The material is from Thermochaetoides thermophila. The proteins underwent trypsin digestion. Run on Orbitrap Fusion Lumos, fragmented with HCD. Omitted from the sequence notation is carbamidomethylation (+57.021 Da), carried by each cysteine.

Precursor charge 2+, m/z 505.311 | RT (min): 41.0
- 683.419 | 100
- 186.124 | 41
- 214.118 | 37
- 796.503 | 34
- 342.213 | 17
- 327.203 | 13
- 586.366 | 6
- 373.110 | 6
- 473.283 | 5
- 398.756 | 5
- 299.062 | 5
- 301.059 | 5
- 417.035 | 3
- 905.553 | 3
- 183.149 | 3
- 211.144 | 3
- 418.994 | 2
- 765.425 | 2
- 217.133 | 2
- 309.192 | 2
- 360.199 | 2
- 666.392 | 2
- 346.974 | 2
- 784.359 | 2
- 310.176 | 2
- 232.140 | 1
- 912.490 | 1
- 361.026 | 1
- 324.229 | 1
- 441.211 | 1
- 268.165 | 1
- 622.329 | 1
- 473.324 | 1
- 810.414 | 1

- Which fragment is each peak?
  - internal LP-CO, 183.15
- a2, 186.12
- internal LP, 211.14
- b2, 214.12
- y2, 232.14
- b3-H2O, 309.19
- b3-NH3, 310.18
- internal LPL, 324.23
- b3, 327.20
- y6++, 342.21
- y3, 360.20
- y7++, 398.76
- y4, 473.28
- y5, 586.37
- y6-NH3, 666.39
- y6, 683.42
- y7, 796.50

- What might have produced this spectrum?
  NVLPLLQGR - high

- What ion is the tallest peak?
  m/z 683.419 is assigned as y6, that is, the last 6 residues (PLLQGR), charge 1+.